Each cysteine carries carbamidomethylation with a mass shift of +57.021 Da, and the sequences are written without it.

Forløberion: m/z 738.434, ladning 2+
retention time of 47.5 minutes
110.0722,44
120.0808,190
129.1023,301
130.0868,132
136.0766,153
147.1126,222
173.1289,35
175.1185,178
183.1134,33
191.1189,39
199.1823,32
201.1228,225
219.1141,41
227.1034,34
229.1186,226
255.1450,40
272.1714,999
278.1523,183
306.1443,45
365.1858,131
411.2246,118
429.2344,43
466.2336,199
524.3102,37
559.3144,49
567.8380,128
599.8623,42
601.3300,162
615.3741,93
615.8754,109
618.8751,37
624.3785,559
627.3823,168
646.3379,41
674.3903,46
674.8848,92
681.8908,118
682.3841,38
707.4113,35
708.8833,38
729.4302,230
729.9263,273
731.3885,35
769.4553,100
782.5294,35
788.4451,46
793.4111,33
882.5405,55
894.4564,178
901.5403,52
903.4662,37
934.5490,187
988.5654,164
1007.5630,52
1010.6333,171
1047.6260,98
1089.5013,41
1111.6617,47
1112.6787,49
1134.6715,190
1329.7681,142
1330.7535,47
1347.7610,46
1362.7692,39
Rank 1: LDISIARLKTSMK (very high)
Modified residues: none
Elemental formula: C64H118N18O19S
Calculated monoisotopic mass: 1474.8541 Da
Matched intensity: 56%
Cleavages seen: 11 of 12
Precursor neutral mass: 1474.853 Da
Fragment ions:
147.1126 → y1
278.1523 → y2
365.1858 → y3
466.2336 → y4
707.4113 → y6
934.5490 → y8
1047.6260 → y9
1134.6715 → y10
567.8380 → y10++
624.3785 → y11++
1362.7692 → y12
681.8908 → y12++
229.1186 → b2
429.2344 → b4
769.4553 → b7
882.5405 → b8
1010.6333 → b9
599.8623 → b11++
1329.7681 → b12
129.1023 → y1-H2O
130.0868 → y1-NH3
615.3741 → y11-H2O++
411.2246 → b4-H2O
524.3102 → b5-H2O
201.1228 → a2
729.4302 → precursor-H2O++
729.9263 → precursor-NH3++
615.8754 → y11-H2O++ 13C

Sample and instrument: The sample was prepared from Homo sapiens. Fragmentation was carried out by HCD.